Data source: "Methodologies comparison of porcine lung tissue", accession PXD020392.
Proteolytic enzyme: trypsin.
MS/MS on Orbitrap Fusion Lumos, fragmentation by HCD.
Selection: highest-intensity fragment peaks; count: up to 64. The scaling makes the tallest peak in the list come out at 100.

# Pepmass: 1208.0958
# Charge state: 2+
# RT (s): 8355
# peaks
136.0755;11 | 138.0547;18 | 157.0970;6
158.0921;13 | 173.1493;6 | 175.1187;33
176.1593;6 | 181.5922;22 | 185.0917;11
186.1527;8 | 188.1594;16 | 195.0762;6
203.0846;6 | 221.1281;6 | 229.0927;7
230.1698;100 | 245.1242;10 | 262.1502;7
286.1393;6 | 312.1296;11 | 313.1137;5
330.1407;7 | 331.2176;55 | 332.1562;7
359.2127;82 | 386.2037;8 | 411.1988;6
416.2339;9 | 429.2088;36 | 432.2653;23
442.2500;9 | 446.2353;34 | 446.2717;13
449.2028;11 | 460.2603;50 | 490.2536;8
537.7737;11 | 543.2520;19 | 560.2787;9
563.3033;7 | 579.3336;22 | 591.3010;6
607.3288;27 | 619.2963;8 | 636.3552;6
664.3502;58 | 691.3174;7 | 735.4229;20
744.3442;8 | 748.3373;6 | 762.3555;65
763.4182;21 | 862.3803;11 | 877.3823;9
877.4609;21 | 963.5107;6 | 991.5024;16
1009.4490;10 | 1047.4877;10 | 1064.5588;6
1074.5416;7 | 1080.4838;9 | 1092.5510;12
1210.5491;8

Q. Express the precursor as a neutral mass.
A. The neutral mass is 2414.177 Da, from (m/z − 1.00728) × 2.

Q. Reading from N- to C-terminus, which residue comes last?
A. Arginine, i.e. R.

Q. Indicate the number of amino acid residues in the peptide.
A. It has 20 residues.

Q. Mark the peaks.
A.
* 175.1187 = y1
* 262.1502 = y2
* 446.2353 = y4
* 560.2787 = y5
* 691.3174 = y6
* 762.3555 = y7
* 877.3823 = y8
* 1047.4877 = y10
* 1210.5491 = y11
* 359.2127 = b1
* 460.2603 = b2
* 607.3288 = b3
* 664.3502 = b4
* 763.4182 = b5
* 877.4609 = b6
* 991.5024 = b7
* 1092.5510 = b8
* 158.0921 = y1-NH3
* 245.1242 = y2-NH3
* 332.1562 = y3-NH3
* 429.2088 = y4-NH3
* 543.2520 = y5-NH3
* 744.3442 = y7-H2O
* 442.2500 = b2-H2O
* 1074.5416 = b8-H2O
* 331.2176 = a1
* 432.2653 = a2
* 579.3336 = a3
* 636.3552 = a4
* 735.4229 = a5
* 963.5107 = a7
* 1064.5588 = a8
* 157.0970 = int(GV)
* 185.0917 = int(PS)
* 203.0846 = int(AM)
* 229.0927 = int(NN)
* 286.1393 = int(GID)
* 312.1296 = int(NNT-H2O)
* 330.1407 = int(NNT)
* 449.2028 = int(YGID)
* 136.0755 = imm(Y)
* 230.1698 = intact tag

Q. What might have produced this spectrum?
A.
1. [TMT6plex]-ETFGVNNTIYGIDAMNPSSR (firm)

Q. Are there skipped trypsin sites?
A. It has none.

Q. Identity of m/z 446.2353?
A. Assignment for m/z 446.2353: y4, i.e. the last 4 residues (PSSR), charge 1+.

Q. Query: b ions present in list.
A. b1, b2, b3, b4, b5, b6, b7 and b8.

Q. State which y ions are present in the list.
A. y1, y2, y4, y5, y6, y7, y8, y10 and y11.